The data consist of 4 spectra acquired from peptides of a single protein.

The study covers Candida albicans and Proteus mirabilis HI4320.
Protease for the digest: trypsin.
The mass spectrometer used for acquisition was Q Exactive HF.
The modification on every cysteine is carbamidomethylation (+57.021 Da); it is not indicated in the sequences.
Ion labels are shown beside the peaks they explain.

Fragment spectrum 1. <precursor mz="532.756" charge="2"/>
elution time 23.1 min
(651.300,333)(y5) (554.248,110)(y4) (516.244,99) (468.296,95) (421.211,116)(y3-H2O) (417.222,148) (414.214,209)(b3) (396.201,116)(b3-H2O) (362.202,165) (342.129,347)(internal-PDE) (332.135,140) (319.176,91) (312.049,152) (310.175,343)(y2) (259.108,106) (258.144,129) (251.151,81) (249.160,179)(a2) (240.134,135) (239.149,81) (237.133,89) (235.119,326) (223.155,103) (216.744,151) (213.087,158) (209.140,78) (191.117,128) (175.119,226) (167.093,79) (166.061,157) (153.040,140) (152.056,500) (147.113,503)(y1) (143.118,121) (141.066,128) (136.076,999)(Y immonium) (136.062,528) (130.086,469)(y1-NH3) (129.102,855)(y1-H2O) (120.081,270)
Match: YLHPDEYK
Estimated confidence: highly likely
Also possible: none in contention

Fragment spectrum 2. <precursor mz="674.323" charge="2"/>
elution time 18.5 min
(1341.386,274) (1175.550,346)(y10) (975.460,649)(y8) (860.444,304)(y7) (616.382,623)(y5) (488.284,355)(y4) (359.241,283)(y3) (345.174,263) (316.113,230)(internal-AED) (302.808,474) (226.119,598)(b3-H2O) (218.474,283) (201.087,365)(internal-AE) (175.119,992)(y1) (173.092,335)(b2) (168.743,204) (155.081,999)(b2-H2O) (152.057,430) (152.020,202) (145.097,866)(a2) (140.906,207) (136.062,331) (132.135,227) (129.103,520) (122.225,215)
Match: ATAEDEDKEALR
Estimated confidence: almost certain
Also possible: none in contention

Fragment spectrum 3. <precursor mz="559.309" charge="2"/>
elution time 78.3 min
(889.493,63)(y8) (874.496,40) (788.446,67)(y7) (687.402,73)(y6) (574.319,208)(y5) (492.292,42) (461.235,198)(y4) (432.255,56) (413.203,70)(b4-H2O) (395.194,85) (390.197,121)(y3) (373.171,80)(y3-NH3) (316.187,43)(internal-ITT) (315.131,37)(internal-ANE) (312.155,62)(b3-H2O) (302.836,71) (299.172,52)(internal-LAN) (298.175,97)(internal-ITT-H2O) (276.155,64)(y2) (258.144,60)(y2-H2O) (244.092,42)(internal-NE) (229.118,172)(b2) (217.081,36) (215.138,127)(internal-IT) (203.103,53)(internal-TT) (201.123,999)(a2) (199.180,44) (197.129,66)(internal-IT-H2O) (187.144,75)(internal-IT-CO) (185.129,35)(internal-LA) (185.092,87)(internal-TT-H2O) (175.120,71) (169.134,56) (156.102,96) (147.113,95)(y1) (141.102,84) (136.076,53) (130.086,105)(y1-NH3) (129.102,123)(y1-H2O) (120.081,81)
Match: DITTILANEK
Estimated confidence: almost certain
Also possible: none in contention

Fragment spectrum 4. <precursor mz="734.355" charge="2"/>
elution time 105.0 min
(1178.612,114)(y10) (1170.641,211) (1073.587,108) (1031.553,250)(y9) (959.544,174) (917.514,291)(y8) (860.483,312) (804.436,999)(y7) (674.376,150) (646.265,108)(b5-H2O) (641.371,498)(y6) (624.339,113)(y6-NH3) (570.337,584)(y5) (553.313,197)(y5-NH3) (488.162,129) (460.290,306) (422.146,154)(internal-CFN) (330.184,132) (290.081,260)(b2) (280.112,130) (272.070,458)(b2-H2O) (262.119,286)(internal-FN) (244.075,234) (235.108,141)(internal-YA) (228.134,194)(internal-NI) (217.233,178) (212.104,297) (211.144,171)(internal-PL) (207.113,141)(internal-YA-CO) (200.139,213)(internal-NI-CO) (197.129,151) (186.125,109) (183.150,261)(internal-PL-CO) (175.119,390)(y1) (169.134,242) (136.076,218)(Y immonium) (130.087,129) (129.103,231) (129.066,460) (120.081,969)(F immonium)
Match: ECFNIYAPLANR
Estimated confidence: almost certain
Also possible: none in contention

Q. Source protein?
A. GTP pyrophosphokinase (relA, B4EUF3, Proteus mirabilis).

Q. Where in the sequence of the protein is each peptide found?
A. ECFNIYAPLANR (177-188), YLHPDEYK (205-212), ATAEDEDKEALR (570-581), DITTILANEK (685-694).

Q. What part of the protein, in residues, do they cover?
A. The sequence coverage is 42 of 746 residues, equal to 6%.